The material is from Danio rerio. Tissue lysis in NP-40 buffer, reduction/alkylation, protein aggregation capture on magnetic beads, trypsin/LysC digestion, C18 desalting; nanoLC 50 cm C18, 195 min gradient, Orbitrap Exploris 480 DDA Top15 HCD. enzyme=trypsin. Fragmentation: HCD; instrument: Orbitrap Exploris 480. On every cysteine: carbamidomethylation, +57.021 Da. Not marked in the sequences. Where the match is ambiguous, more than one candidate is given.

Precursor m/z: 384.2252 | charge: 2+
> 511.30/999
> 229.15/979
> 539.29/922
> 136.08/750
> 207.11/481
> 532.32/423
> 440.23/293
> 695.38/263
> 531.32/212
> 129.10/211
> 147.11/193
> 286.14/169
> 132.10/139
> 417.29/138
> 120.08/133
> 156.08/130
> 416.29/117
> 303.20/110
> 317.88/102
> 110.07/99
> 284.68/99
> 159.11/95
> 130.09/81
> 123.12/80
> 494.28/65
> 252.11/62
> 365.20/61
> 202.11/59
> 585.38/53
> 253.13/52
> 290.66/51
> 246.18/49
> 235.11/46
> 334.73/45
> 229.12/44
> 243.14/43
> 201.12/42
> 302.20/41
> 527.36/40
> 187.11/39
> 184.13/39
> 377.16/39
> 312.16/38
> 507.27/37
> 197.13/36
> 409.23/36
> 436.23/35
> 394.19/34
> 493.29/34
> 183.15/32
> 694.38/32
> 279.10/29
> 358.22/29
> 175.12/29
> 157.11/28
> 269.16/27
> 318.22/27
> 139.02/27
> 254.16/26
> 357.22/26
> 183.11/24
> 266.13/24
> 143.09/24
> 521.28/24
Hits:
#1 RPEGVPL (prob. 0.85)
#2 other (prob. 0.15)
Modifications: none; Precursor mass error: +2.7 ppm; Share of listed intensity explained: 41%; Bonds covered: 4 of 6; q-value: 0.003; Order not fixed by the main ion series: R1-P2, E3-G4
Fragment matches: {"y1": 132.10, "y2": 229.15, "b2": 254.16, "int. EGV": 286.14, "b3-H2O": 365.20, "b4": 440.23, "a5": 511.30, "b5-H2O": 521.28, "b5": 539.29}